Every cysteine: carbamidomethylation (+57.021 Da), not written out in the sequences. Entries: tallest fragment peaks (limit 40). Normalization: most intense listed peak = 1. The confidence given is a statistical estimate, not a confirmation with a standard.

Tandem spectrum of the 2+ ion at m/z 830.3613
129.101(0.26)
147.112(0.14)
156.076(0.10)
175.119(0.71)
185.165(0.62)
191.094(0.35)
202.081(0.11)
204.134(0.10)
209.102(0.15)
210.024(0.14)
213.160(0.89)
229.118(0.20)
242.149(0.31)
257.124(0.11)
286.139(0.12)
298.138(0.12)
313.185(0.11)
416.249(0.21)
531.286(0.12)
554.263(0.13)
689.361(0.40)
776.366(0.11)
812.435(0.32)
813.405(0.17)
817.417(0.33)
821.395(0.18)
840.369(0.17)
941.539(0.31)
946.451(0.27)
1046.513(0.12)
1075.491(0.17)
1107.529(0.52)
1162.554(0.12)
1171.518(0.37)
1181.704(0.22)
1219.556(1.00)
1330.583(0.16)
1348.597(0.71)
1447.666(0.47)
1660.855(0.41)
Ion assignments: 175.119 -> y1 +R, 840.369 -> y8, 1171.518 -> y11 +PAY, 776.366 -> y8-CH4SO, 1107.529 -> y11-CH4SO
Ranking:
#1 ADTNSPAYASM(+15.99)ASAMR (about even)
#2 ADTNSPAYASMASAM(+15.99)R (less likely)
The doubt is over which residue is modified.

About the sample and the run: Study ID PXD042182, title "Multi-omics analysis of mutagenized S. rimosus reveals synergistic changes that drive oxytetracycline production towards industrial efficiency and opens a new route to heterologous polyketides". The origin of the sample is Streptomyces rimosus subsp. rimosus. Sample details: material: cells. Protein cleavage by trypsin. Instrument for these spectra: Q Exactive HF. The software merged each recognised isotope cluster into one peak at charge 1.